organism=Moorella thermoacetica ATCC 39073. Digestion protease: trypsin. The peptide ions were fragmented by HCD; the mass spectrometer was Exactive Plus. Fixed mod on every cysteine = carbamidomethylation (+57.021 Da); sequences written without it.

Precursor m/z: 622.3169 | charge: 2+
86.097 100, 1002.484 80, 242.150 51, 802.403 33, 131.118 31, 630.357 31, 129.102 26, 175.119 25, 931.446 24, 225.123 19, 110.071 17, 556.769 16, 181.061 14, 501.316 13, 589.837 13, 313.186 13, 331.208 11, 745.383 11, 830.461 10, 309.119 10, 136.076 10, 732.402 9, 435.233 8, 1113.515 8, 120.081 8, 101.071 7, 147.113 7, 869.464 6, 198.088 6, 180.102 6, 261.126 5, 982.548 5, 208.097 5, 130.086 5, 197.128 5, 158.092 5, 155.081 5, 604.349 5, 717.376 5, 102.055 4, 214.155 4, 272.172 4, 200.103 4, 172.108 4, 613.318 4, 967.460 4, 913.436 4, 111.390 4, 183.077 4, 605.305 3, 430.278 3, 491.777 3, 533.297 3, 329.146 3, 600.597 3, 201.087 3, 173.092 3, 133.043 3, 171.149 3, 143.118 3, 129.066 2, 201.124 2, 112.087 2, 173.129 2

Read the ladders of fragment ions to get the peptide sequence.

The precursor is at m/z 622.3169, its charge is 2+, and its neutral mass is 1242.619 Da.

y series (read from the C-terminus; start 19.018, water plus a proton):
y1 175.119: +156.101 = R
y? 331.208: +156.089 = a gap that fits R, or G + V (order open)
y? 430.278: +99.070 = V
y? 501.316: +71.038 = A
y? 630.357: +129.041 = E
y? 745.383: +115.026 = D
y? 802.403: +57.020 = G
y? 931.446: +129.043 = E
y? 1002.484: +71.038 = A
Interval from the last y ion to the full peptide (MH+): 241.14 = a gap that fits L/I + Q (order open)

b fragments, read from the N-terminus, starting with one proton (1.007):
b2 242.150: +241.143 = a gap that fits L/I + Q (order open)
b3 313.186: +71.036 = A

Putting the steps together: [241.143 Da]AEGDEAV[156.089 Da]R. This is not a full sequence.

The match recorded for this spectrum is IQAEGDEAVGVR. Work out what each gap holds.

241.143: IQ, 241.143 by calculation
156.089: GV, 156.090 by calculation
Peptide mass: 1242.620 Da (calculated).

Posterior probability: 0.99
Peak assignments:
L/I immonium	86.097
Q immonium	101.071
E immonium	102.055
R-NH3 immonium	112.087
y1-NH3	158.092
int(QA-CO)	172.108
int(AE-CO)	173.092
y1	175.119
int(AE-H2O)	183.077
int(QA)	200.103
int(AE)	201.087
a2	214.155
b2-NH3	225.123
b2	242.150
b3	313.186
int(QAE)	329.146
y3	331.208
y4	430.278
y5	501.316
y11-H2O++	556.769
y6	630.357
y7	745.383
y8	802.403
y9	931.446
y10	1002.484
y11-NH3	1113.515